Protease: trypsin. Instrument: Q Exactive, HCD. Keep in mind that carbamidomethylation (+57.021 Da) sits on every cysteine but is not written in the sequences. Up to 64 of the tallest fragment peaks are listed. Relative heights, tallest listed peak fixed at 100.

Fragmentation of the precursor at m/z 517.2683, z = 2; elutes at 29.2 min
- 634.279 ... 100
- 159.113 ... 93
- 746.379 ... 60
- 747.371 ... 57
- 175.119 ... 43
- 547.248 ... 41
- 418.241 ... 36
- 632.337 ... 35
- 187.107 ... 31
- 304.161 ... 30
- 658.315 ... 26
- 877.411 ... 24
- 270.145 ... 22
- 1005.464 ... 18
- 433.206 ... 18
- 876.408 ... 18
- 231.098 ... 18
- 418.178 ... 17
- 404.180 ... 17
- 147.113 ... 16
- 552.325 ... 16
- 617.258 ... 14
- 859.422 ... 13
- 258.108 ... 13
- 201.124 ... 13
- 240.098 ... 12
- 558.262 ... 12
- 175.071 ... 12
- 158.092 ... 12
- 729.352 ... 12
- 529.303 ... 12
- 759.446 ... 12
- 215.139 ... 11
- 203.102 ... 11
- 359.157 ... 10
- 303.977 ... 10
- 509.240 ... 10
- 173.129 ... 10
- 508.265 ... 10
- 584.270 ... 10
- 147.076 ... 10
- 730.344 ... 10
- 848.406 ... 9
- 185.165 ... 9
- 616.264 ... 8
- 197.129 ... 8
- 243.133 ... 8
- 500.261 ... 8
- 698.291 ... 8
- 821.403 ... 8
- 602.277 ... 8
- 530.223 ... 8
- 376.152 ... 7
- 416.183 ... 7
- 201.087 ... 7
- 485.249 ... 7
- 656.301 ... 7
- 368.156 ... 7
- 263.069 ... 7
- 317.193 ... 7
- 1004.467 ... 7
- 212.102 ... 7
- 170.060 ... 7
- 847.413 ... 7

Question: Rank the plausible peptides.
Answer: SSLNDVTAAR
Probability correct: 0.99

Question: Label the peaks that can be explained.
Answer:
* 147.08 = a(2)+
* 158.09 = y(1)-NH3+
* 175.07 = b(2)+
* 175.12 = y(1)+
* 270.15 = b(3)-H2O+
* 317.19 = y(3)+
* 418.24 = y(4)+
* 508.27 = p-H2O++
* 632.34 = y(6)+
* 729.35 = y(7)-NH3+
* 746.38 = y(7)+
* 859.42 = b(9)+